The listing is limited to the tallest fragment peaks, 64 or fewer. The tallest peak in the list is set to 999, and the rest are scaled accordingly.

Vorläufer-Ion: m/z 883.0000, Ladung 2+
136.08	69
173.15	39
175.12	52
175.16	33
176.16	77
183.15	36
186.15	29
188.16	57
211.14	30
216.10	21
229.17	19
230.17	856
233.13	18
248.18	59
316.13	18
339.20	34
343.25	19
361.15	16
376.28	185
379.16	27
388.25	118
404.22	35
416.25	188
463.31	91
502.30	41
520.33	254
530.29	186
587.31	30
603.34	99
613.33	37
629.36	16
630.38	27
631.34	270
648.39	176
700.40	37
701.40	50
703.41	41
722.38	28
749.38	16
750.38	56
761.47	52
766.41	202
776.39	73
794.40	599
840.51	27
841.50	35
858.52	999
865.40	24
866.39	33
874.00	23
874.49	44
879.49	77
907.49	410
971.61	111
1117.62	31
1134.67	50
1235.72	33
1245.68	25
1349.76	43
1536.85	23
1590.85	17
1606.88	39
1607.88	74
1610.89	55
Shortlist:
#1 [TMT6plex]-WNTYIPLQGSK[TMT6plex] 0.99
Modifications: a TMT 6/10/11-plex tag on the N-terminus and a TMT 6/10/11-plex tag on K11; Theoretical neutral mass: 1763.9976 Da; Error: -6.9 ppm; Matched intensity: 85%; Bonds covered: 10 of 10; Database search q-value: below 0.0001; Order taken from the database: none
Fragment ions: 376.28 (y1), 463.31 (y2), 520.33 (y3), 648.39 (y4), 761.47 (y5), 858.52 (y6), 971.61 (y7), 1134.67 (y8), 1235.72 (y9), 1349.76 (y10), 416.25 (b1), 530.29 (b2), 631.34 (b3), 794.40 (b4), 907.49 (b5), 1117.62 (b7), 1245.68 (b8), 630.38 (y4-H2O), 840.51 (y6-H2O), 841.50 (y6-NH3), 613.33 (b3-H2O), 776.39 (b4-H2O), 388.25 (a1), 502.30 (a2), 603.34 (a3), 766.41 (a4), 879.49 (a5), 874.00 (parent-H2O++), 874.49 (parent-NH3++), 183.15 (internal IP-CO), 211.14 (internal IP), 216.10 (internal NT), 339.20 (internal PLQ), 361.15 (internal NTY-H2O), 379.16 (internal NTY), 136.08 (imm. Y), 230.17 (intact tag)

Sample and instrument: Material from Equus caballus was analysed. Sample details: strain: Warmblood; material: gluteus medius muscle; mixed groups: myofibrillar myopathy and control horses in one TMT10 set; extract: RIPA buffer protein extract, tryptic peptides. Peptides were generated by digestion with trypsin. The spectra were recorded on Q Exactive HF.